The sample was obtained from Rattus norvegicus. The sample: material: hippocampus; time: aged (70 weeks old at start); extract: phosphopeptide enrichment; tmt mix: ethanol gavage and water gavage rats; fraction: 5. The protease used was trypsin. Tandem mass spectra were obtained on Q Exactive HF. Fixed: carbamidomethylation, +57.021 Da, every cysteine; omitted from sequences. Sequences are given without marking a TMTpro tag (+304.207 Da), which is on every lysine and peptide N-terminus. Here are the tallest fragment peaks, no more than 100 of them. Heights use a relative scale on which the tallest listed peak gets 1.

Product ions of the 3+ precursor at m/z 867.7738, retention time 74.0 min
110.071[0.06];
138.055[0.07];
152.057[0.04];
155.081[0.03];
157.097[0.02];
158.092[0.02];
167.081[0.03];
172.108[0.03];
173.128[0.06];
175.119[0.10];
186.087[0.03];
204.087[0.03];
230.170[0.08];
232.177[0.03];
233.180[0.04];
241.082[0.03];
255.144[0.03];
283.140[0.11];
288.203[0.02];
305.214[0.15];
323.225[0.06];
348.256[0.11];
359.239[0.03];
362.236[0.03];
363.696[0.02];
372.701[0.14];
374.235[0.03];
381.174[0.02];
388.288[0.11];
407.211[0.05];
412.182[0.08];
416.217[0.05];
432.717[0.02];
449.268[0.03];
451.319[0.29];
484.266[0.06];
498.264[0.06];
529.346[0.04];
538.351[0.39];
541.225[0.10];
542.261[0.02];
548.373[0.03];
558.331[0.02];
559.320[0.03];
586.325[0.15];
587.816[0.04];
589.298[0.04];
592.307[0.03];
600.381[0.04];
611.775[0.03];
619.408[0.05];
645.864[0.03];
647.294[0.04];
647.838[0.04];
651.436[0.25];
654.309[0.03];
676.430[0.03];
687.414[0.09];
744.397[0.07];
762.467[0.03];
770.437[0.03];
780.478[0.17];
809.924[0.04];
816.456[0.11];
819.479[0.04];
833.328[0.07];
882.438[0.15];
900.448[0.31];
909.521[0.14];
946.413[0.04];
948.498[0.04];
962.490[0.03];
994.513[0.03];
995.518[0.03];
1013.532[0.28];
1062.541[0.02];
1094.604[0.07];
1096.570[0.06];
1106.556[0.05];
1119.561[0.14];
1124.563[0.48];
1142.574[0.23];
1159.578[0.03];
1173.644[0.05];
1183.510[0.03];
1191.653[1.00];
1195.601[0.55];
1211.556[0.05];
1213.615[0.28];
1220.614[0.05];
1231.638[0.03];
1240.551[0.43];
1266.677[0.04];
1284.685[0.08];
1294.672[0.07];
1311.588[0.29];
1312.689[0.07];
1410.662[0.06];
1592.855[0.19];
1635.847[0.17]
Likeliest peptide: GSHGTS[Phospho]SLEAVPGQEELSK
P(correct): 55%
Could also be: GSHGTSS[Phospho]LEAVPGQEELSK, probability 45%
Protein match: Rab11 family-interacting protein 5 (Rab11fip5, A0A0G2K1W1)
Residues: 389-407
Neutral mass: 2600.300 Da
Peaks accounted for for the first candidate:
- y_8, 1191.653
- b_9, 1240.551
- y_2, 538.351
- b_7-H3PO4, 900.448
- b_10, 1311.588
- y_1, 451.319
- b_10-H3PO4, 1213.615
- b_8-H3PO4, 1013.532
- y_3, 651.436
- b_9-H3PO4, 1142.574
- y_4, 780.478
- intact tag, 305.214
- b_3, 586.325
- y_5, 909.521
- b_5²⁺, 372.701
- internal PGQ, 283.140
- internal PGQEE, 541.225
- internal PGQE, 412.182
- b_11-H3PO4, 1312.689
- b_5, 744.397
- y_7, 1094.604
- immonium H, 110.071
- b_11, 1410.662
- y_8-H2O, 1173.644
- b_6-H3PO4²⁺, 407.211
- b_10-H2O²⁺, 647.294
- y_8-NH3²⁺, 587.816
- b_2, 449.268
- internal GQ, 186.087
- b_9-H2O²⁺, 611.775
- internal PGQEEL, 654.309
- y_4-H2O, 762.467
- b_1, 362.236
- y_9²⁺, 645.864
- internal PG, 155.081
- b_5-H2O²⁺, 363.696
- a_3, 558.331
- internal GQ-CO, 158.092